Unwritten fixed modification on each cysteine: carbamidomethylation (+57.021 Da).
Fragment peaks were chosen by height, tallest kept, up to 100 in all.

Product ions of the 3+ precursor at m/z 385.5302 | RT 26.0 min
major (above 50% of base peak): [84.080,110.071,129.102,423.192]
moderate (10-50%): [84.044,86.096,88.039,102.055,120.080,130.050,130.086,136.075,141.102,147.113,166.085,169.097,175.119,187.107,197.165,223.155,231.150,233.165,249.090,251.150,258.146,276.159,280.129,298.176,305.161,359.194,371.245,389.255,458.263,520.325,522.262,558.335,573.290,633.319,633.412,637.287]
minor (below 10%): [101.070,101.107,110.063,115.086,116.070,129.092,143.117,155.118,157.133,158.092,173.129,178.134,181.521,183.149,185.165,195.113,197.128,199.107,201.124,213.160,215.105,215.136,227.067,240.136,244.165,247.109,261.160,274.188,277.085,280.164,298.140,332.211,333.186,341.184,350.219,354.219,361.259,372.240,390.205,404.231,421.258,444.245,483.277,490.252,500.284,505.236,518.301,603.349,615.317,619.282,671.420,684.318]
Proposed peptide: KFLEDVM[+15.9949]EK
Assignment confidence: 99%
Elemental formula: C51H83N11O17S
Monoisotopic mass: 1153.5689 Da
Precursor mass error: -0.1 ppm
Intensity explained: 51%
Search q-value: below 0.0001
Protein match: Ribosomal protein RPL17 (RPL17, A0A125YQZ8)
Measured neutral mass: 1153.569 Da
Stretches of unproven order: K1-L3
Explained peaks: {"y1": 147.113, "y2": 276.159, "y3": 423.192, "y4": 522.262, "y5": 637.287, "b3": 389.255, "b4": 518.301, "b5": 633.319, "y1-H2O": 129.102, "y1-NH3": 130.086, "y2-H2O": 258.146, "y3-CH4SO": 359.194, "y4-CH4SO": 458.263, "y4-NH3": 505.236, "y5-CH4SO": 573.290, "y5-H2O": 619.282, "b3-H2O": 371.245, "b4-H2O": 500.284, "b5-H2O": 615.317, "a1": 101.107, "a3": 361.259, "FLE internal": 390.205, "E-H2O immonium": 84.044, "K-NH3 immonium": 84.080, "L/I immonium": 86.096, "D immonium": 88.039, "E immonium": 102.055, "F immonium": 120.080}

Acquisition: The sample was taken from Toxoplasma gondii ME49. Experimental condition: strain: ME49; extract: in-gel tryptic digest. Protease for the digest: trypsin. Source instrument: Orbitrap Eclipse.